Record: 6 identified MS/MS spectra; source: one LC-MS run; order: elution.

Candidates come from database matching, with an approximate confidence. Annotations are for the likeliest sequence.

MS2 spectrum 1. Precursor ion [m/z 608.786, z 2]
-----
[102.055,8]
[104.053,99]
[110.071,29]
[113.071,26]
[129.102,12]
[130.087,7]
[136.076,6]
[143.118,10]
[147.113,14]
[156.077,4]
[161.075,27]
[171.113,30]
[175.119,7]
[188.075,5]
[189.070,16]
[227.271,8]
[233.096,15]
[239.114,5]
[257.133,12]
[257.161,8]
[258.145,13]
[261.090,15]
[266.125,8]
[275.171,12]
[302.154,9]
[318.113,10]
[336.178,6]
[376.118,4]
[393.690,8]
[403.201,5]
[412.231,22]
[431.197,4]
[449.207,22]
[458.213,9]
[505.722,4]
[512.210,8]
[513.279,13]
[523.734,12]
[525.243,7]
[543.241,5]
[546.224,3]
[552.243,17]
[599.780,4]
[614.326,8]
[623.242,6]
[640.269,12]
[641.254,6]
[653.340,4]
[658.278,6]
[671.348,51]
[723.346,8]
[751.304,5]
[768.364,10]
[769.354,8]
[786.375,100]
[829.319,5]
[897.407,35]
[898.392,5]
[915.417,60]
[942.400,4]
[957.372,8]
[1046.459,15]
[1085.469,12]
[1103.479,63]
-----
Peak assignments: 147.113: y1; 275.171: y2; 412.231: y3; 513.279: y4; 614.326: y5; 671.348: y6; 336.178: y6^2+; 786.375: y7; 393.690: y7^2+; 915.417: y8; 458.213: y8^2+; 1046.459: y9; 523.734: y9^2+; 1103.479: y10; 552.243: y10^2+; 171.113: b2; 302.154: b3; 431.197: b4; 546.224: b5; 942.400: b9; 129.102: y1-H2O; 130.087: y1-NH3; 257.161: y2-H2O; 258.145: y2-NH3; 653.340: y6-H2O; 768.364: y7-H2O; 769.354: y7-NH3; 897.407: y8-H2O; 898.392: y8-NH3; 449.207: y8-H2O^2+; 1085.469: y10-H2O; 543.241: y10-H2O^2+; 143.118: a2; 403.201: a4; 599.780: precursor-H2O^2+; 161.075: internal GM-CO; 189.070: internal GM; 233.096: internal ME-CO; 239.114: internal TH; 261.090: internal ME; 266.125: internal HQ; 318.113: internal GME; 376.118: internal MEN[Deamidated]; 102.055: imm. E; 104.053: imm. M; 110.071: imm. H
What it could be:
* IGMEN[Deamidated]GTTHQK, confident, 99%
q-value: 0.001
Measured neutral mass: 1215.557 Da

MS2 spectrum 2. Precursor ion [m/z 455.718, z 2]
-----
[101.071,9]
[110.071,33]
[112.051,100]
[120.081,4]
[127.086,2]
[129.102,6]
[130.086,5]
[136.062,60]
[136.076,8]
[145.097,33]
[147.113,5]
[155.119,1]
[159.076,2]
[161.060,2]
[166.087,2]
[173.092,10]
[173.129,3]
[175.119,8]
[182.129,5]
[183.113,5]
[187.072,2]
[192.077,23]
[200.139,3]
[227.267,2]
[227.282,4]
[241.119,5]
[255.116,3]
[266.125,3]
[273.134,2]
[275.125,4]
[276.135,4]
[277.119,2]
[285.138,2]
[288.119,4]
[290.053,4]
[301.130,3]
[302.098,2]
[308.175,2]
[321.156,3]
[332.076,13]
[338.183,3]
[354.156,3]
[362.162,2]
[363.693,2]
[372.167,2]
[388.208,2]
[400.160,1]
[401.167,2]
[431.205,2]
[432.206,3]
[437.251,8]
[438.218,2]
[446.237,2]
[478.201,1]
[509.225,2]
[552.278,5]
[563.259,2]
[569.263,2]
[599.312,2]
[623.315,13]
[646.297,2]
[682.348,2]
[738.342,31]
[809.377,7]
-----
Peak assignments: 175.119: y1; 338.183: y2; 437.251: y3; 552.278: y4; 623.315: y5; 738.342: y6; 809.377: y7; 173.092: b2; 288.119: b3; 321.156: y2-NH3; 145.097: a2; 302.098: internal DAD; 401.167: internal DADV; 136.076: imm. Y
What it could be:
* TADADVYR, confident, 99%
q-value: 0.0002
Measured neutral mass: 909.421 Da

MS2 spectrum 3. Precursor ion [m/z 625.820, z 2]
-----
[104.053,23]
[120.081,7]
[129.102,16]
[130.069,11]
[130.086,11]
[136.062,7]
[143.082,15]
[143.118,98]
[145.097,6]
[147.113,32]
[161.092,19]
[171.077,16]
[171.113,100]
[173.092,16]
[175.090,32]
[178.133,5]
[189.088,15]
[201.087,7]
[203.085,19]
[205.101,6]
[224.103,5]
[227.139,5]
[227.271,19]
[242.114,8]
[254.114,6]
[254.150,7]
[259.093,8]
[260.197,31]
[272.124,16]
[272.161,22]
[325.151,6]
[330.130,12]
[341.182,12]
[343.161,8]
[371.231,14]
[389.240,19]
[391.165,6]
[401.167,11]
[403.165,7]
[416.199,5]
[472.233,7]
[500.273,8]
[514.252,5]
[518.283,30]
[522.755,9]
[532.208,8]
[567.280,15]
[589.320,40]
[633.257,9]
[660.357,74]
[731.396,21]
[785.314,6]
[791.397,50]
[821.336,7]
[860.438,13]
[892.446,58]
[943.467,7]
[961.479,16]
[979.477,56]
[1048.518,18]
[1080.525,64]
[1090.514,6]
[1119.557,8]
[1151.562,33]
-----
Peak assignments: 147.113: y1; 260.197: y2; 389.240: y3; 518.283: y4; 589.320: y5; 660.357: y6; 791.397: y7; 892.446: y8; 979.477: y9; 1080.525: y10; 1151.562: y11; 171.113: b2; 272.161: b3; 129.102: y1-H2O; 130.086: y1-NH3; 371.231: y3-H2O; 500.273: y4-H2O; 567.280: y11-H2O^2+; 254.150: b3-H2O; 341.182: b4-H2O; 143.118: a2; 143.082: internal AA; 145.097: internal AT-CO; 161.092: internal TS-CO; 171.077: internal TS-H2O; 173.092: internal AT; 175.090: internal MA-CO; 189.088: internal TS; 201.087: internal AE; 203.085: internal MA; 254.114: internal AAE-H2O; 259.093: internal EE; 272.124: internal AAE; 330.130: internal AEE; 391.165: internal STMA; 401.167: internal AAEE; 403.165: internal MAAE; 104.053: imm. M
What it could be:
* VATSTMAAEEIK, confident, 99%
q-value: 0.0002
Measured neutral mass: 1249.625 Da

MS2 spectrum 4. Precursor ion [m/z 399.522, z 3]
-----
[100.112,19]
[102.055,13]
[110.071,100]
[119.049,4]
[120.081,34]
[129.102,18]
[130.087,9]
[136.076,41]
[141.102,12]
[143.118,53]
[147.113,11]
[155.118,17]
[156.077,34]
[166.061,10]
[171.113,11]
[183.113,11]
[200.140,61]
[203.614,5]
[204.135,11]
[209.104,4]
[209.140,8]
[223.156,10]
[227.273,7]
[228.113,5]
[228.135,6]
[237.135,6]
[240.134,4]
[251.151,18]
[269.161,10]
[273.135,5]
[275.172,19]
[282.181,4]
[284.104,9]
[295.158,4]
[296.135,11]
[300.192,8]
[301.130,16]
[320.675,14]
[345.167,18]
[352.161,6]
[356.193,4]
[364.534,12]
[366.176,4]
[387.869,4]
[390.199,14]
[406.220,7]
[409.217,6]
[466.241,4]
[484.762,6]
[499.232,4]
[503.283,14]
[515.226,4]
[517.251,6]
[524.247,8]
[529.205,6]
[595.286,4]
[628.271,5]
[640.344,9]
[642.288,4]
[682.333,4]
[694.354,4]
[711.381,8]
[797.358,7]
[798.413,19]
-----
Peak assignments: 156.077: y1; 269.161: y2; 406.220: y3; 203.614: y3^2+; 682.333: y5; 797.358: y6; 517.251: y8^2+; 345.167: y8^3+; 301.130: b2; 515.226: b4; 251.151: y2-H2O; 273.135: a2; 352.161: internal HVD; 499.232: internal HVDF; 529.205: internal DFEH; 102.055: imm. E; 110.071: imm. H; 120.081: imm. F; 136.076: imm. Y
What it could be:
* YHVDFEHLH, fairly confident, 95%
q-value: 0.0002
Measured neutral mass: 1195.544 Da

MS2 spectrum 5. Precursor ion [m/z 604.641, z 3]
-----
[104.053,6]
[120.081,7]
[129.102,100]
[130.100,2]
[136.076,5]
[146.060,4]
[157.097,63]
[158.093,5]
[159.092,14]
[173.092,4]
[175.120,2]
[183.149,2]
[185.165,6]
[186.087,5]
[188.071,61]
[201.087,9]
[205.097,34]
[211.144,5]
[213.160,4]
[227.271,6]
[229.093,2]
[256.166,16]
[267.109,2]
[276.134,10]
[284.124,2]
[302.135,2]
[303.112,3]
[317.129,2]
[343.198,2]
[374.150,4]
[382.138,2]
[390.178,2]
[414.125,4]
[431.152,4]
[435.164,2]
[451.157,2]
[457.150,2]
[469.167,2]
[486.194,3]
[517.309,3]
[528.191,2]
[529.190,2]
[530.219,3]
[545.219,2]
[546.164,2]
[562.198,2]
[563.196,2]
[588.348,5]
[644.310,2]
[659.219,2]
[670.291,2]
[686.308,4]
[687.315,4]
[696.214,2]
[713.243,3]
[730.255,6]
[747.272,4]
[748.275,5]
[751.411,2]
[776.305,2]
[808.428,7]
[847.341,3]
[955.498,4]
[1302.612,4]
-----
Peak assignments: 175.120: y1; 517.309: y4; 588.348: y5; 751.411: y6; 808.428: y7; 955.498: y8; 1302.612: y11; 201.087: b2; 158.093: y1-NH3; 173.092: a2; 104.053: imm. M; 120.081: imm. F; 136.076: imm. Y
What it could be:
* AEVPLSEMFGYATQLR, fairly confident, 90%
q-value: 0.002
Measured neutral mass: 1810.901 Da

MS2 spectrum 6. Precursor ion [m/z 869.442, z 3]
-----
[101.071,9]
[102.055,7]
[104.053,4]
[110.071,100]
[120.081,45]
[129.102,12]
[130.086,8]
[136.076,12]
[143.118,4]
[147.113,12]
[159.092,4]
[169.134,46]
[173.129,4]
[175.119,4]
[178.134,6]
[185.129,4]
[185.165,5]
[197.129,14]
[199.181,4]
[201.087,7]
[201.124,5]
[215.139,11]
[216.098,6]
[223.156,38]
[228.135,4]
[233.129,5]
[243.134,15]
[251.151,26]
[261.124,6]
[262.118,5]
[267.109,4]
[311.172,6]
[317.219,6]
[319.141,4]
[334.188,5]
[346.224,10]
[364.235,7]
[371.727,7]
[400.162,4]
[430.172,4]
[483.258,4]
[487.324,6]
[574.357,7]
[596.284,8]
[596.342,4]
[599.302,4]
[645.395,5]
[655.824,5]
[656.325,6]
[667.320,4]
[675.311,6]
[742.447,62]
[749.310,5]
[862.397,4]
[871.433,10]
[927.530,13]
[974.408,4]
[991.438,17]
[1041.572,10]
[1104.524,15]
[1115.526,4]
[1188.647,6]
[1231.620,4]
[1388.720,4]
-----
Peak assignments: 147.113: y1; 317.219: y3; 487.324: y5; 574.357: y6; 645.395: y7; 742.447: y8; 371.727: y8^2+; 927.530: y10; 1041.572: y11; 1188.647: y12; 1388.720: y14; 243.134: b2; 599.302: b6; 991.438: b9; 1104.524: b10; 129.102: y1-H2O; 130.086: y1-NH3; 974.408: b9-NH3; 215.139: a2; 216.098: internal ASG; 228.135: internal LGG; 319.141: internal FNG; 483.258: internal PASGLG; 101.071: imm. Q; 102.055: imm. E; 120.081: imm. F; 136.076: imm. Y
What it could be:
* IELGGENYDIIAEFNGQPASGLGIK picked at isotope +1, confident, 98%
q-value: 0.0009
Measured neutral mass: 2605.304 Da (M+1 peak)

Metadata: Proteins were proteolysed with trypsin. Fragmented using HCD.